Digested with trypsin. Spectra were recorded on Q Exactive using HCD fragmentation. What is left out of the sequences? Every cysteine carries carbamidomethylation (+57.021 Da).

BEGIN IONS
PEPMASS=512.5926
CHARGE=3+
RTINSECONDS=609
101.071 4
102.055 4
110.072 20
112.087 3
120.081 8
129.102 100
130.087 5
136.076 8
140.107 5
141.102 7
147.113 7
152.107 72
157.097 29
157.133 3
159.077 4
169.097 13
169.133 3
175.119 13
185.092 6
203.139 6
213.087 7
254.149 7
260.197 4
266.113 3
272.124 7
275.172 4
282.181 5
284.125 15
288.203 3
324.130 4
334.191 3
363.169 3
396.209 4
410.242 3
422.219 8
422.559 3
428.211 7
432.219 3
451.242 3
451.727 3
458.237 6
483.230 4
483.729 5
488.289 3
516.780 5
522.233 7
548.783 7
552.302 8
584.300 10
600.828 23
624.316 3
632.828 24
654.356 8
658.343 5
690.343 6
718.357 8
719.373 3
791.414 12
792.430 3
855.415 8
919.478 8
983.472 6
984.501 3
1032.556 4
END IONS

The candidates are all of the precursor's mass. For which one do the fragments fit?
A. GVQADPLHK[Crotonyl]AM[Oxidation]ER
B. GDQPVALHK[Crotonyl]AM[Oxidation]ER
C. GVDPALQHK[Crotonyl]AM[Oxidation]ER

The answer is GVDPALQHK[Crotonyl]AM[Oxidation]ER, option C. Counting the matched b and y ions gives 7 for A, 5 for B and 12 for C.

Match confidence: 0.99
Interpreted peaks:
101.07,imm(Q)
102.06,imm(E)
110.07,imm(H)
112.09,imm(R-NH3)
129.10,a2
141.10,int PA-CO
157.10,b2
169.10,int PA
175.12,y1
185.09,int DP-CO
213.09,int DP
272.12,b3
282.18,int PAL
284.13,int DPA
334.19,int HK[Crotonyl]
396.21,y6-CH4SO 2+
410.24,int PALQ
422.22,y10 3+
428.21,y6 2+
458.24,y4-CH4SO
483.23,y7-H2O 2+
483.73,y7-NH3 2+
516.78,y8-CH4SO 2+
522.23,y4
548.78,y8 2+
552.30,y9-CH4SO 2+
584.30,y9 2+
600.83,y10-CH4SO 2+
624.32,y10-NH3 2+
632.83,y10 2+
654.36,y5-CH4SO
658.34,y11-CH4SO 2+
690.34,y11 2+
718.36,y5
791.41,y6-CH4SO
855.42,y6
919.48,y7-CH4SO
983.47,y7
1032.56,y8-CH4SO